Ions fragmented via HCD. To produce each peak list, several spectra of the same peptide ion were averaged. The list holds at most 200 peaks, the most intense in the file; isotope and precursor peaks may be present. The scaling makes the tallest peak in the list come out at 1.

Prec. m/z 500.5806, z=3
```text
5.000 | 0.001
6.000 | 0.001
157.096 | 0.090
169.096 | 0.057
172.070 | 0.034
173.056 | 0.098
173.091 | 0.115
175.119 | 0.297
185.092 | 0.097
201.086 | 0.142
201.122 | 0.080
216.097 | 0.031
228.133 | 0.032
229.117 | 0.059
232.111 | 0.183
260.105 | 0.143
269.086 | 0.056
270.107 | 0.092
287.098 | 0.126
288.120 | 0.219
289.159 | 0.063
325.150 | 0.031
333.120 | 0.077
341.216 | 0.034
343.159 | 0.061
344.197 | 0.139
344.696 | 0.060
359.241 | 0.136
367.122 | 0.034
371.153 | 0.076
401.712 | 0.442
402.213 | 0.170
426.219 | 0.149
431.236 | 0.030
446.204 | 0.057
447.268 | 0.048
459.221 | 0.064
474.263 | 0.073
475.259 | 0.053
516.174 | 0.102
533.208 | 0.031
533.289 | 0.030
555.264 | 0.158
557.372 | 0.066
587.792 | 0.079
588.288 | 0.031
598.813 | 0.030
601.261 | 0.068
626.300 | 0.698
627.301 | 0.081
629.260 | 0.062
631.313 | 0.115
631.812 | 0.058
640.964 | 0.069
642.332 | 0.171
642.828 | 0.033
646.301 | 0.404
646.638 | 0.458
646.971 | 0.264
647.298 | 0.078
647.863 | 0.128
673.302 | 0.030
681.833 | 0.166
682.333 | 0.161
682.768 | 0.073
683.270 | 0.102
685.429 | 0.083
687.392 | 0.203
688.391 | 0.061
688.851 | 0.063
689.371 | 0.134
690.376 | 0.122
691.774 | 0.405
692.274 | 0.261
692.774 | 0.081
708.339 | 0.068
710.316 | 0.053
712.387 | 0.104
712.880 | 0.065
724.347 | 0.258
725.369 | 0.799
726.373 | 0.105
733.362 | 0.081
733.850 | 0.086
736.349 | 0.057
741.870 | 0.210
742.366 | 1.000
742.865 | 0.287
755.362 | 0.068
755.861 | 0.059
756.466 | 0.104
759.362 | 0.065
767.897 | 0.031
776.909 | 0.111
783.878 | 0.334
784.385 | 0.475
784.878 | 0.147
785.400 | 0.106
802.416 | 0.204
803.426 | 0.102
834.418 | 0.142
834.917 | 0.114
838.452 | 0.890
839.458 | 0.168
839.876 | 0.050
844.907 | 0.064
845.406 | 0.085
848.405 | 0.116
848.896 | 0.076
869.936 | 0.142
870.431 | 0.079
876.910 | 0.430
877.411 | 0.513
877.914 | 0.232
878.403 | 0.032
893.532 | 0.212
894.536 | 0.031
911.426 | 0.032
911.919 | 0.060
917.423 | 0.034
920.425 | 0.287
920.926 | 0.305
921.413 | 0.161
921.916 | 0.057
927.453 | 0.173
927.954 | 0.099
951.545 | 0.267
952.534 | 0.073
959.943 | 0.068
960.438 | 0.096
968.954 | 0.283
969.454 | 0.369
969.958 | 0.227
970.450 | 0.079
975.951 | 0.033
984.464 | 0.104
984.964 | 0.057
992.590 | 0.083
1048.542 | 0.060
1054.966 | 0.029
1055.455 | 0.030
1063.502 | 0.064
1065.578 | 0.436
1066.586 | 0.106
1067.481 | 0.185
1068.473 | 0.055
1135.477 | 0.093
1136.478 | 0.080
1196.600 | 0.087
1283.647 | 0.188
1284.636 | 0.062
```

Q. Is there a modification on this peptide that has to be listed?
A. Yes. Modification(s): oxidation on M4.

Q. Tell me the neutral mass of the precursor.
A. 1498.720 Da, which is the difference m/z − 1.00728 multiplied by 3.

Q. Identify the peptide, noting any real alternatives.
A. AESM[+15.9949]NLLVAEHNR
Confidence: 99%

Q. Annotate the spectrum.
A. y7 at 838.452, y6 at 725.369, y5 at 626.300, y9 at 1065.578, y1 at 175.119, y8 at 951.545, b3 at 288.120, b9-H2O at 927.453, y7 13C at 839.458, y4 at 555.264, y3 at 426.219, b2 at 201.086, a2 at 173.091, y9 13C at 1066.586, y6 13C at 726.373, b3-H2O at 270.107, y5 13C at 627.301, b4-CH4SO at 371.153, y8 13C at 952.534, y6-NH3 at 708.339, y2 at 289.159, internal NLL at 341.216, y9^2 at 533.289

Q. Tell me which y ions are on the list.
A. y1, y2, y3, y4, y5, y6, y7, y8 and y9.

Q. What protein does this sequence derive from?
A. O-antigen ligase (waaL, P27243), residues 313 to 325.

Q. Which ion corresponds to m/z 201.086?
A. m/z 201.086 is due to b2, that is, the first 2 residues (AE), charge 1+.

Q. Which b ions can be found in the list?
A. b2 and b3.